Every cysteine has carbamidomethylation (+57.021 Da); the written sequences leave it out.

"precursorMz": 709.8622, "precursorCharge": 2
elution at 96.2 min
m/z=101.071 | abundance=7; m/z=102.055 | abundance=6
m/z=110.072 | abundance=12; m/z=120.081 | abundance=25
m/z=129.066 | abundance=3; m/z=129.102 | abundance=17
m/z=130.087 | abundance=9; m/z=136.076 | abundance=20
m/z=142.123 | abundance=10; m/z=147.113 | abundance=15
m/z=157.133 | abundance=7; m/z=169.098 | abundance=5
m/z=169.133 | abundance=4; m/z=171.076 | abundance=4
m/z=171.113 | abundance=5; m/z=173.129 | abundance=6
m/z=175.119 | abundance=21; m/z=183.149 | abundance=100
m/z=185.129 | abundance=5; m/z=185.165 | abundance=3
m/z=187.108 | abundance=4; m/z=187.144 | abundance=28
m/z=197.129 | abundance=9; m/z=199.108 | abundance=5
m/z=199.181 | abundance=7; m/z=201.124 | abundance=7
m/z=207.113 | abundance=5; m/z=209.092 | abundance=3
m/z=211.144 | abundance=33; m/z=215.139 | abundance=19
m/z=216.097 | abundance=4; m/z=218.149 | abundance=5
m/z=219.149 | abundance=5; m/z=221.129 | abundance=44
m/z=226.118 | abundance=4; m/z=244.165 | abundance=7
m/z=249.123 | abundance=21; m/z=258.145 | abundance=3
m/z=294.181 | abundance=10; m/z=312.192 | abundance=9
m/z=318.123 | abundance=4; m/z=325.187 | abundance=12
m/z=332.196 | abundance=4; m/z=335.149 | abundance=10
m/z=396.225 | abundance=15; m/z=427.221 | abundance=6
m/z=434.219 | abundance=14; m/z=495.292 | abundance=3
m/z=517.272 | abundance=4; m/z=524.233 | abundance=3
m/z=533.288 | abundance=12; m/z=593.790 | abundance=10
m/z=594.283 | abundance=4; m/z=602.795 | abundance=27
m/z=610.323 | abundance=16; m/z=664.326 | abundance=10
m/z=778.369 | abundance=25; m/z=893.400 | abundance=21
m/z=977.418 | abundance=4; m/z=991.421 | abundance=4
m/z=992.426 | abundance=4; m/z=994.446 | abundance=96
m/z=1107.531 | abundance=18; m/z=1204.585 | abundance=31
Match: ITPITDNMVVCR, 99%
Mods: only the fixed ones; Calculated monoisotopic mass: 1417.7058 Da; Precursor error: +2.9 ppm; Bonds covered: 10 of 11; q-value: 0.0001; Protein match: Proteasome subunit beta (pbs-1, Q966I8); Location: 60-71
Fragment annotation: 175.119: y1, 335.149: y2, 434.219: y3, 533.288: y4, 664.326: y5, 778.369: y6, 893.400: y7, 994.446: y8, 1107.531: y9, 1204.585: y10, 602.795: y10++, 215.139: b2, 312.192: b3, 318.123: y2-NH3, 977.418: y8-NH3, 593.790: y10-H2O++, 594.283: y10-NH3++, 197.129: b2-H2O, 294.181: b3-H2O, 187.144: a2, 171.113: int. TP-CO, 183.149: int. PI-CO, 199.108: int. TP, 211.144: int. PI, 427.221: int. PITD

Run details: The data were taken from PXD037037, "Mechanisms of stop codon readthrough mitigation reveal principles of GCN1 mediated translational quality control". The study covers Caenorhabditis elegans and Homo sapiens. The digesting enzyme was trypsin. Tandem mass spectra were obtained on Q Exactive HF by means of HCD fragmentation.